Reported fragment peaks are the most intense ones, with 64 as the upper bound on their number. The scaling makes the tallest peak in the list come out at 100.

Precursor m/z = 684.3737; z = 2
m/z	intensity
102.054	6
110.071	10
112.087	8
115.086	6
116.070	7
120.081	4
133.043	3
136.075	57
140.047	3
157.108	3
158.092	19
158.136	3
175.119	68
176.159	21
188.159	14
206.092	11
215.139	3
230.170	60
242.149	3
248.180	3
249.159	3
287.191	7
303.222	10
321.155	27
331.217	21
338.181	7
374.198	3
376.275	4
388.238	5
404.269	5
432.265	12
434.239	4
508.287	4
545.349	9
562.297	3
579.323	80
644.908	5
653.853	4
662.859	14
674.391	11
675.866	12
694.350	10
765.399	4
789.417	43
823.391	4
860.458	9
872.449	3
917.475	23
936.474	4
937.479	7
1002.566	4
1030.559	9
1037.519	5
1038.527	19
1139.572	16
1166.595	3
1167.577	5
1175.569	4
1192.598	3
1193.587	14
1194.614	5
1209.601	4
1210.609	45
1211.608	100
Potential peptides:
  [TMT6plex]-TTLEDAGLYR (0.99)
Mods: a TMT 6/10/11-plex tag on the N-terminus; Calculated monoisotopic mass: 1366.7295 Da; Error: +2.4 ppm; Intensity explained: 59%; Backbone bonds with an ion: 9 of 9; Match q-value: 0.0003; Protein match: Ig-like domain-containing protein (NEMVEDRAFT_v1g80685, A7RGL6); Location: 391-400
What each peak is:
m/z 175.119: y1
m/z 338.181: y2
m/z 508.287: y4
m/z 579.323: y5
m/z 694.350: y6
m/z 823.391: y7
m/z 936.474: y8
m/z 1037.519: y9
m/z 331.217: b1
m/z 432.265: b2
m/z 545.349: b3
m/z 674.391: b4
m/z 789.417: b5
m/z 860.458: b6
m/z 917.475: b7
m/z 1030.559: b8
m/z 157.108: y1-H2O
m/z 158.092: y1-NH3
m/z 321.155: y2-NH3
m/z 434.239: y3-NH3
m/z 562.297: y5-NH3
m/z 303.222: a1
m/z 404.269: a2
m/z 1002.566: a8
m/z 215.139: internal TL
m/z 242.149: internal AGL
m/z 102.054: imm E
m/z 112.087: imm R-NH3
m/z 136.075: imm Y
m/z 230.170: tag ion

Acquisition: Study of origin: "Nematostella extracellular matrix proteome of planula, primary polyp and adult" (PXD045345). Species: Nematostella vectensis. Experimental condition: material: decellularized mesoglea (extracellular matrix). The proteins underwent trypsin digestion. Spectra from Q Exactive.